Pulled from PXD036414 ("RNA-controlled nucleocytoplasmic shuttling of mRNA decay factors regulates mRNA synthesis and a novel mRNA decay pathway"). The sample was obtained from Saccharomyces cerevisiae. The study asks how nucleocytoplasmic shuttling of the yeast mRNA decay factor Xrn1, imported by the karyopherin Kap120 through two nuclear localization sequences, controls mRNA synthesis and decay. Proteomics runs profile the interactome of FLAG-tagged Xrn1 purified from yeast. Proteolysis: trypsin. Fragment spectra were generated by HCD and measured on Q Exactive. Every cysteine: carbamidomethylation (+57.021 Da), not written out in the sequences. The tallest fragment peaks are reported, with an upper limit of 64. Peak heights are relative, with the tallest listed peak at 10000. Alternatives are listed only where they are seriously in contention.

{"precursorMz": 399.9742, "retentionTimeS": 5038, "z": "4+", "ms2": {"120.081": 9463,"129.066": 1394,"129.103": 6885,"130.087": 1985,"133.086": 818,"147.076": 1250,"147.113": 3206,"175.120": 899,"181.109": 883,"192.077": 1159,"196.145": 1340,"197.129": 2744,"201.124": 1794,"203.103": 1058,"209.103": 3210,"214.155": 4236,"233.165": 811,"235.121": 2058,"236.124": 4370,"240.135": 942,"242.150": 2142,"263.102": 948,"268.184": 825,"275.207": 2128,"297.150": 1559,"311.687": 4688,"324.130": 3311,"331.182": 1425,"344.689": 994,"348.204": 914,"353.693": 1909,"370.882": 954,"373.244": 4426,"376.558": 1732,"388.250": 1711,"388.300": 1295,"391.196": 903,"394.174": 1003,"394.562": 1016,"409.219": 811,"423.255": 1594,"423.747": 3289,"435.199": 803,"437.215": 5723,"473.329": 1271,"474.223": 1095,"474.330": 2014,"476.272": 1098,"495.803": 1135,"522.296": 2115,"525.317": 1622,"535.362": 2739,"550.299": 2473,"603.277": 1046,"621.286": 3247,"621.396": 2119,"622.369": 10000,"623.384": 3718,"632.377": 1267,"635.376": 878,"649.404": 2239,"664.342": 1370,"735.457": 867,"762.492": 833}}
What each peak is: y1 +K 147.113; y3 +LQ 388.250; y4 +H 525.317; y5 +P 622.369; y5²⁺ 311.687; y6 +I 735.457; b4 474.223; b5 +F 621.286; y1-H2O 129.103; y1-NH3 130.087; y7-NH3²⁺ 423.747; b5-H2O 603.277; a2 203.103; IPH internal 348.204; KDF internal 391.196; F immonium 120.081
Candidates, best first:
1) TEKDFIQIPHLQK [0.99]
Mods: none
Calculated mass: 1595.8671 Da
Error: +0.3 ppm
Protein: 25S rRNA (cytosine(2870)-C(5))-methyltransferase (NOP2, P40991)
Position in protein: 441-453
Another precursor seems to contribute: AHDLLNFIKK [z=3] - b2 209.103; y2 275.207; b3 324.130; b4 437.215; y4 535.362; b5 550.299; y5 649.404; b6 664.342; y6 762.492